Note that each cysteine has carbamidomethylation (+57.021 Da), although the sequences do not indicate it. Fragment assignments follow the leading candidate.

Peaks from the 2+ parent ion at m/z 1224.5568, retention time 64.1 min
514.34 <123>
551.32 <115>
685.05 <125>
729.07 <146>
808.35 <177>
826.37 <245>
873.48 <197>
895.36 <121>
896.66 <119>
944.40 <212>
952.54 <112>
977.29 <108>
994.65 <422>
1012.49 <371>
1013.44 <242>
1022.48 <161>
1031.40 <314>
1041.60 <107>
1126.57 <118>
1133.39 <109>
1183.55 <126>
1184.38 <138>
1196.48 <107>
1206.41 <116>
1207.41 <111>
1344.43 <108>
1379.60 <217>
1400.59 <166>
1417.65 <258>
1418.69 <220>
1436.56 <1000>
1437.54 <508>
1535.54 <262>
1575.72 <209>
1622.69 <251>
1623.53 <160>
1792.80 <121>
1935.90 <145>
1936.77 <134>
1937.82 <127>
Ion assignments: 514.34 is y5, 873.48 is y9, 944.40 is y10 +A, 1031.40 is y11 +S, 1379.60 is y15, 1436.56 is y16 +G, 1535.54 is y17 +V, 1622.69 is y18 +S, 1792.80 is y20 +GL, 1936.77 is y22 +GS, 826.37 is b11, 1012.49 is b13 +SV, 1126.57 is b15 +GG, 1417.65 is b18 +SGF, 1575.72 is b20 +SA, 551.32 is b8-H2O, 808.35 is b11-H2O, 895.36 is b12-H2O, 1013.44 is b13 M+1, 1418.69 is b18 M+1, 1437.54 is y16 M+1, 1623.53 is y18 M+1, 1937.82 is y22 M+1
Proposed sequence: GGGGLGLGSGLSVGGSGFSAGSSQGGM(ox)SF
P(correct): 0.90
Modified residues: oxidation on M27; Molecular formula: C101H158N30O39S; Monoisotopic mass: 2447.1023 Da; Precursor mass error: -1.3 ppm; Explained intensity: 70%; Cleavage: one end was not made by the enzyme; Residues the ladder does not order: G1-L7, G8-S9, G10-L11, S16-F18, G21-Q24, G25-F29

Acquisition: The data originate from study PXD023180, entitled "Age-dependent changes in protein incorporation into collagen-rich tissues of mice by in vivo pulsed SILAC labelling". Organism(s): Mus musculus. Male mice were fed a heavy-lysine SILAC diet for 3-week pulses at different ages (weaning to 7 weeks, with or without a 3-week light chase; 12–15 weeks; 42–45 weeks). The study measured new protein incorporation into cartilage, bone, skin and plasma to follow proteome turnover during skeletal growth and ageing. The sample: treatment: pulsed SILAC heavy lysine diet. Cleaved with trypsin. The fragmentation method was CID. Fragments were measured at unit resolution, so match them within 0.5 m/z.